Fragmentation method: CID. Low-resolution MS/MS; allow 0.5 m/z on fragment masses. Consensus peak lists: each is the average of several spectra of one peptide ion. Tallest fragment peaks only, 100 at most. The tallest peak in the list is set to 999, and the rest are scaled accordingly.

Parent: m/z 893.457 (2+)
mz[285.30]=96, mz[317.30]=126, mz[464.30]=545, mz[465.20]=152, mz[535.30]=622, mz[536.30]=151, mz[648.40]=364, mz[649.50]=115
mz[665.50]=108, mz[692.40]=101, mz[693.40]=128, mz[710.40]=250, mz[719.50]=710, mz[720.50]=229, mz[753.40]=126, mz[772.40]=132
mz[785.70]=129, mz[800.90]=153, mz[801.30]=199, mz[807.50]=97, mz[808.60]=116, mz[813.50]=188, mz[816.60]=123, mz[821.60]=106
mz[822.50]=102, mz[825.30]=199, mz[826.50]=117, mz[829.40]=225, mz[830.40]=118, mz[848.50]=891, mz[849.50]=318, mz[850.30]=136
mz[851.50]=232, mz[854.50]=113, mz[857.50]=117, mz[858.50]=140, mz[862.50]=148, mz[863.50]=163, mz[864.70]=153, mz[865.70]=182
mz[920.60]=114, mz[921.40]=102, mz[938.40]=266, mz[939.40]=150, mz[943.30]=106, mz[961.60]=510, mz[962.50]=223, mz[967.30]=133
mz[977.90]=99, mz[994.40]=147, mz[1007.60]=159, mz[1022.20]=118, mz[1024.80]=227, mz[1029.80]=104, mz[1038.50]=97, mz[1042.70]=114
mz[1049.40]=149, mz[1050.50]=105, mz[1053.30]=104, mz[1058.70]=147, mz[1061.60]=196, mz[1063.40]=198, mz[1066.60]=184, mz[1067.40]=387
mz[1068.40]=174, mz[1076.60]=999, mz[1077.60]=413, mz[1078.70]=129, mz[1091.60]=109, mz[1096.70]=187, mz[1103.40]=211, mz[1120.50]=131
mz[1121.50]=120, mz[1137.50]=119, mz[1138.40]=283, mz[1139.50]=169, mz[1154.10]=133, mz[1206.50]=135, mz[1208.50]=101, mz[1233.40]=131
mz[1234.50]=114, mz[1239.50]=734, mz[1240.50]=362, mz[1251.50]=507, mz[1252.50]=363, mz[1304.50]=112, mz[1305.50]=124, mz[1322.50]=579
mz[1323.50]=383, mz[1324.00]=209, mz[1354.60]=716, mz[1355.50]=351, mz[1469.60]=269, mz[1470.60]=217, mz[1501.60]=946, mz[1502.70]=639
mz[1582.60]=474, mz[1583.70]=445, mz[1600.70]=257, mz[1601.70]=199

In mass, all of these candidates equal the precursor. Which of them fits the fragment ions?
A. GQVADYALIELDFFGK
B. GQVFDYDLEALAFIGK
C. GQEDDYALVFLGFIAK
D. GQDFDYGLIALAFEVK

Answer: B (GQVFDYDLEALAFIGK).

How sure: 0.99
Annotated peaks: 1076.60 [y10] | 1501.60 [y13] | 848.50 [y8] | 1239.50 [y11] | 1354.60 [y12] | 719.50 [y7] | 1502.70 [y13 iso1] | 535.30 [y5] | 1322.50 [b12] | 464.30 [y4] | 961.60 [y9] | 1251.50 [b11] | 1582.60 [b14] | 1583.70 [b14 iso1] | 1077.60 [y10 iso1] | 1067.40 [b9] | 1323.50 [b12 iso1] | 648.40 [y6] | 1252.50 [b11 iso1] | 1240.50 [y11 iso1] | 1355.50 [y12 iso1] | 849.50 [y8 iso1] | 1138.40 [b10] | 1469.60 [b13] | 938.40 [b8] | 1600.70 [y14] | 710.40 [b6] | 720.50 [y7 iso1] | 962.50 [y9 iso1] | 1470.60 [b13 iso1] | 825.30 [b7] | 1601.70 [y14 iso1] | 1068.40 [b9 iso1] | 1139.50 [b10 iso1] | 800.90 [y14++] | 465.20 [y4 iso1] | 536.30 [y5 iso1] | 939.40 [b8 iso1] | 1049.40 [b9-H2O] | 1120.50 [b10-H2O] | 317.30 [y3] | 1305.50 [b12-NH3] | 649.50 [y6 iso1] | 1304.50 [b12-H2O] | 1050.50 [b9-H2O iso1]